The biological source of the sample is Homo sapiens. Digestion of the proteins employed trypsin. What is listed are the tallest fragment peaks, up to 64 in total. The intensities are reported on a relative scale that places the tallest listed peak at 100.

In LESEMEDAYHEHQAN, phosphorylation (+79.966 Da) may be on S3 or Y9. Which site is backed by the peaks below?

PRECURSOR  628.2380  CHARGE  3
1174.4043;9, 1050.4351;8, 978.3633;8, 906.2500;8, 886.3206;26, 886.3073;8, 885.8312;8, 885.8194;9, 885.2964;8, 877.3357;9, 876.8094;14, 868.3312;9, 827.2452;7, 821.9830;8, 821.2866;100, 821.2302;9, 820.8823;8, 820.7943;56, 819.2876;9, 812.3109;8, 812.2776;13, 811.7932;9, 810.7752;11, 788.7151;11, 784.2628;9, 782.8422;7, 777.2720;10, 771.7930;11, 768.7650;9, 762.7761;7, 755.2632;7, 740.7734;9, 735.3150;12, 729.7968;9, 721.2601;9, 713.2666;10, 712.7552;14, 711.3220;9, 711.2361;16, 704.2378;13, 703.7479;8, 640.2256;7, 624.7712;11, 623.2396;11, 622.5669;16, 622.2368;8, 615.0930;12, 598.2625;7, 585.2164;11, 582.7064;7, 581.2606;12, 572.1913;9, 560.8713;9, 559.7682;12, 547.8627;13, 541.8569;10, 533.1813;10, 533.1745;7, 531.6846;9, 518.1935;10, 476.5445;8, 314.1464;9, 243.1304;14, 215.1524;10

y11++ at 712.7552, y12++ at 777.2720 and y7+ at 978.3633 can be explained by Y9 but not by S3. Y9 carries the modification: LESEMEDAY[Phospho]HEHQAN.

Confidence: 99%
Matched peaks:
598.2625	y5+
735.3150	y6+
978.3633	y7+
582.7064	y9++
712.7552	y11++
777.2720	y12++
820.7943	y13++
885.2964	y14++
243.1304	b2+
314.1464	y3-H2O+
703.7479	y11-H2O++
704.2378	y11-NH3++
768.7650	y12-NH3++
811.7932	y13-H2O++
812.2776	y13-NH3++
876.8094	y14-NH3++
622.2368	p-H2O+++
622.5669	p-NH3+++